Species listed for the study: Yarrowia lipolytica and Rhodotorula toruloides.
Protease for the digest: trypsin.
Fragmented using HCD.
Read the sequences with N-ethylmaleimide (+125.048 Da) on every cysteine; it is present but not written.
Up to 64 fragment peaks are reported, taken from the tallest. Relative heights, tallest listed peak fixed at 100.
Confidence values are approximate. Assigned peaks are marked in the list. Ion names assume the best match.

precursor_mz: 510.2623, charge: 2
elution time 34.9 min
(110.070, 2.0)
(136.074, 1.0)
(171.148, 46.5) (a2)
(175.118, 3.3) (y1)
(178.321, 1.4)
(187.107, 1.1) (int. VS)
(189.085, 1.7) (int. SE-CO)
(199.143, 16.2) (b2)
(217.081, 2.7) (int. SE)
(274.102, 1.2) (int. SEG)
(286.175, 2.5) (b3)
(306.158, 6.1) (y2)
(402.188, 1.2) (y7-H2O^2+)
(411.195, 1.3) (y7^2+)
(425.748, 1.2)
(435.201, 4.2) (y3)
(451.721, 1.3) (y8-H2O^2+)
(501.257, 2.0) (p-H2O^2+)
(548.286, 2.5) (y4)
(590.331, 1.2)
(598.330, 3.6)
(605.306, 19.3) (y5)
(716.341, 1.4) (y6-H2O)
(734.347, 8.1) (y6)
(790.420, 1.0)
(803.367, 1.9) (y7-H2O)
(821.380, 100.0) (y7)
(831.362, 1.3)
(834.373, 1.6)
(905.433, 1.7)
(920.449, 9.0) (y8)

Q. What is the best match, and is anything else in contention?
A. VVSEGIEMR
Confidence in the match: 0.99
Close rivals: none close

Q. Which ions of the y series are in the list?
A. y1, y2, y3, y4, y5, y6, y7 and y8.